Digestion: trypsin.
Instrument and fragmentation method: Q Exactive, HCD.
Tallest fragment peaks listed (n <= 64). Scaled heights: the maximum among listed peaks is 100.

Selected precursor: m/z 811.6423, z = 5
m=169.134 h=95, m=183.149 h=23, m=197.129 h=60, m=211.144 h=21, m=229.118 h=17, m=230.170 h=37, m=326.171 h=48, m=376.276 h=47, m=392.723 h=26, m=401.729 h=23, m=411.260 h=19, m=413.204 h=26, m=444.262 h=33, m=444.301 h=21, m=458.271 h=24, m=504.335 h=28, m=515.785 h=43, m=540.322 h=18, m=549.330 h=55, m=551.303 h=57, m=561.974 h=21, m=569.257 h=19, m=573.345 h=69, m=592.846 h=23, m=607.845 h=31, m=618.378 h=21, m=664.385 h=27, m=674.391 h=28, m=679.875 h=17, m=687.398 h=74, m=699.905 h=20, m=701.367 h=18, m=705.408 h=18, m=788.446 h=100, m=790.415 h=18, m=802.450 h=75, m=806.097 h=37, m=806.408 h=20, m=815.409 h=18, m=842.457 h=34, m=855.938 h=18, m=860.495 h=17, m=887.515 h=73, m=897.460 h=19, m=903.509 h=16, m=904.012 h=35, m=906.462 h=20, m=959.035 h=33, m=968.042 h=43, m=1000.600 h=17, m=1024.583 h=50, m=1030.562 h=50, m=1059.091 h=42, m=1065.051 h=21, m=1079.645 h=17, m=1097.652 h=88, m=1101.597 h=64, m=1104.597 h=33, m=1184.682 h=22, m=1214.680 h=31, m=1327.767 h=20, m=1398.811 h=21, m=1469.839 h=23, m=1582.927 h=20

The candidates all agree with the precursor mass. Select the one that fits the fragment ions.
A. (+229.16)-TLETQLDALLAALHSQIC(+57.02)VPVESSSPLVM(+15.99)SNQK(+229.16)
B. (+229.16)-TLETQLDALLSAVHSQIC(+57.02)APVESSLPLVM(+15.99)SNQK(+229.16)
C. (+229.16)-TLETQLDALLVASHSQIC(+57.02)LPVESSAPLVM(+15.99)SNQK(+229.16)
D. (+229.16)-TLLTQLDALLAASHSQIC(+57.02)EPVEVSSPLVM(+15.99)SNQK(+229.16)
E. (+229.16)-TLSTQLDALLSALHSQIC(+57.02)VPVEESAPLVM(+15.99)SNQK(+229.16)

Option A. The matched b and y ions number 20 for A, 12 for B, 12 for C, 5 for D and 5 for E.

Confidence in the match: fairly confident
Ions assigned: 230.170 cleaved tag, 326.171 int PVE, 376.276 y1, 413.204 int PVES, 444.301 b2, 504.335 y2, 573.345 b3, 618.378 y3, 674.391 b4, 687.398 y4-H2O, 705.408 y4, 788.446 y5-CH4SO, 802.450 b5, 860.495 b14 2+, 887.515 y6-CH4SO, 904.012 b15 2+, 959.035 b16-H2O 2+, 968.042 b16 2+, 1000.600 y7-CH4SO, 1024.583 b17 2+, 1030.562 b7, 1097.652 y8-CH4SO, 1101.597 b8, 1104.597 b18 2+, 1184.682 y9-CH4SO, 1214.680 b9, 1327.767 b10, 1398.811 b11, 1469.839 b12, 1582.927 b13